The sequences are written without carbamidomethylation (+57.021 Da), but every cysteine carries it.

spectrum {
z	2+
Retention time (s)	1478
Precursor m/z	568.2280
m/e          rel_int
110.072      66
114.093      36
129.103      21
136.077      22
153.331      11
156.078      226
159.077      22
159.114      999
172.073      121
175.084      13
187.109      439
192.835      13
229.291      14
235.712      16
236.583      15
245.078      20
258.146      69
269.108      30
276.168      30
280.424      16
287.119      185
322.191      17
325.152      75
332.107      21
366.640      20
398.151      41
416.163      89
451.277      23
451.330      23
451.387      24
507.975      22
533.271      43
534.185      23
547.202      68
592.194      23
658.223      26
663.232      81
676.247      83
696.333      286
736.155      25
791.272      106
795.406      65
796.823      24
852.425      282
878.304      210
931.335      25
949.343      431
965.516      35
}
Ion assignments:
ion	m/z
y1	156.078
y2	287.119
y3	416.163
y4	547.202
y5	676.247
y6	791.272
y7	878.304
y8	949.343
b2	187.109
b3	258.146
y2-H2O	269.108
y3-H2O	398.151
y8-H2O	931.335
a2	159.114
int. AS	159.077
int. DE	245.078
Imm-H	110.072
Candidates, best first:
1. SVASDEMEMH (99%)
Modified residues: none
Elemental formula: C44H70N12O19S2
Precursor error: +8.2 ppm
Share of listed intensity explained: 68%
Source protein: E3 ubiquitin-protein ligase ZNRF1 (ZNRF1, Q8ND25)
Protein's organism: Homo sapiens
Precursor neutral mass: 1134.441 Da
Stretches of unproven order: S1-V2

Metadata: organism=Homo sapiens. Fragmented by HCD.